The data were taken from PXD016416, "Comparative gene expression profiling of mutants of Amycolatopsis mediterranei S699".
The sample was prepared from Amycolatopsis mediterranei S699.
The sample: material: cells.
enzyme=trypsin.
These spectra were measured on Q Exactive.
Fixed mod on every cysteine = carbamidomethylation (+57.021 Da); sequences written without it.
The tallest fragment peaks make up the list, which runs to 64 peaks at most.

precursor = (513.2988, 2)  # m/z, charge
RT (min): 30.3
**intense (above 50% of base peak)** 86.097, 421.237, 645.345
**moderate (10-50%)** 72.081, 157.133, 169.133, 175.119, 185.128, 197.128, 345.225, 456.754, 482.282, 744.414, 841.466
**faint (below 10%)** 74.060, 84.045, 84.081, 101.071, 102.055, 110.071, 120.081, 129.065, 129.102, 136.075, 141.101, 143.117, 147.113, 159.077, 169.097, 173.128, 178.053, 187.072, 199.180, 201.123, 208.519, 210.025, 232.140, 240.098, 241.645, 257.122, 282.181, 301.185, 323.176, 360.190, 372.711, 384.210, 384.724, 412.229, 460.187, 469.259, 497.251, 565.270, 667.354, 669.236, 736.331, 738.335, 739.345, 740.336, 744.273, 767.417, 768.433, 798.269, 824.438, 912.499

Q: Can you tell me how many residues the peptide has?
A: 9 residues.

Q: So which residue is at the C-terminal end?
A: R, that is, arginine.

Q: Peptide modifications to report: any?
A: None to report.

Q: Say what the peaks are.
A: 421.237 y7++ | 645.345 y5 | 86.097 imm. L/I | 841.466 y7 | 169.133 int PV-CO | 197.128 int PV | 157.133 a2 | 744.414 y6 | 482.282 y4 | 72.081 imm. V | 456.754 y8++ | 185.128 b2 | 175.119 y1 | 345.225 y3 | 323.176 y5++ | 372.711 y6++ | 110.071 imm. H | 169.097 int AP | 136.075 imm. Y | 360.190 int PVY | 241.645 y4++ | 912.499 y8 | 282.181 b3 | 824.438 y7-NH3 | 141.101 int AP-CO | 497.251 int PVYH | 667.354 int PVYHGI

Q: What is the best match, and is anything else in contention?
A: IAPVYHGIR 0.99